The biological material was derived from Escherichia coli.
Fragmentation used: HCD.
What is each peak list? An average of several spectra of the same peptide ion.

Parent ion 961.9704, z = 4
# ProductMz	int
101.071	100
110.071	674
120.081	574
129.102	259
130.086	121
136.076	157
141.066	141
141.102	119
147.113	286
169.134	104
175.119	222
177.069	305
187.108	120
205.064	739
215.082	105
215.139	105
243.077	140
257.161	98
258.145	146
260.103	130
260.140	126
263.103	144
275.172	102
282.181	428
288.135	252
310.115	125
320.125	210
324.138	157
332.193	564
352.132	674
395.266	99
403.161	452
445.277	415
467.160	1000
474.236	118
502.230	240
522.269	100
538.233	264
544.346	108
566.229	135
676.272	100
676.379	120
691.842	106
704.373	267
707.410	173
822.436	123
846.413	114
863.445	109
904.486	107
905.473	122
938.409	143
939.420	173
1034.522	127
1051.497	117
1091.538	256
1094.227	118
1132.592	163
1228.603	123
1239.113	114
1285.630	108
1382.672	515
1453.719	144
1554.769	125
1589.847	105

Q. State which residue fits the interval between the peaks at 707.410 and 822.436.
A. The gap comes to 115.026. The residue that fits is aspartate (D), residue mass 115.027.

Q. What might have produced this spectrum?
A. M(+15.99)GFDVPAILGDHVTLDAGTGAVHTAPGHGPDDYVIGQK, 0.99

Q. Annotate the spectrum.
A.
467.160  b4
205.064  b2
110.071  immonium H
352.132  b3
120.081  immonium F
332.193  y3
1382.672  y13
403.161  b4-CH4SO
282.181  int. PAI
445.277  y4
177.069  a2
147.113  y1
538.233  a5
129.102  y1-H2O
1091.538  y10
288.135  b3-CH4SO
502.230  b5-CH4SO
320.125  int. GFD
707.410  y6
136.076  immonium Y
324.138  a3
258.145  y2-NH3
263.103  int. FD
1453.719  y14
141.066  b2-CH4SO
566.229  b5
1034.522  y9
310.115  int. GDH
1554.769  y15
1228.603  y11
822.436  y7
130.086  y1-NH3
1239.113  y25(2+)
846.413  y16(2+)
544.346  y5
1285.630  y12
691.842  y13(2+)
215.139  int. TL
275.172  y2
101.071  immonium Q
395.266  int. PAIL
257.161  y2-H2O

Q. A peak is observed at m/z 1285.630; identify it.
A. You are looking at y12 at m/z 1285.630, which corresponds to the last 12 residues (GHGPDDYVIGQK), charge 1+.

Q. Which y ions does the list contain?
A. y1, y2, y3, y4, y5, y6, y7, y9, y10, y11, y12, y13, y14, y15, y16 and y25.